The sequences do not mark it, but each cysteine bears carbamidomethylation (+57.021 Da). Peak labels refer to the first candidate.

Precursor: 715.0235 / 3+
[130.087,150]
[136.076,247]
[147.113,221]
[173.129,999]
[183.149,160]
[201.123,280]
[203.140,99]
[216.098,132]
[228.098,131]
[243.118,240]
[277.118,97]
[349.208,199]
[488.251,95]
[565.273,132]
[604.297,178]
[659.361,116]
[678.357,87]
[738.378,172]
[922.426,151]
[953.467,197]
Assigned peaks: 130.087 = y1-NH3, 147.113 = y1, 173.129 = a2, 201.123 = b2, 216.098 = int SQ, 277.118 = int FE, 349.208 = y3, 738.378 = y6, 953.467 = y8
Best candidate: SLFEKEVDELSQNFQTTK
Estimated probability: 90%
Close rivals: none close
Chemical formula: C94H147N23O34
Monoisotopic mass: 2142.0481 Da
Intensity explained: 60%
Backbone bonds with an ion: 5 of 17
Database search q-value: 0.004
Precursor neutral mass: 2142.049 Da
Residues the ladder does not order: S1-L2, F3-L10, S11-Q12, N13-Q15

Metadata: The sample was sourced from Equus caballus. Recorded for this sample: material: synovial fluid; health: healthy; collection: post mortem, abattoir; extract: ProteoMiner low-abundance protein enrichment, on-bead tryptic digest. Proteolytic enzyme: trypsin. The experiment used Q Exactive as its mass spectrometer.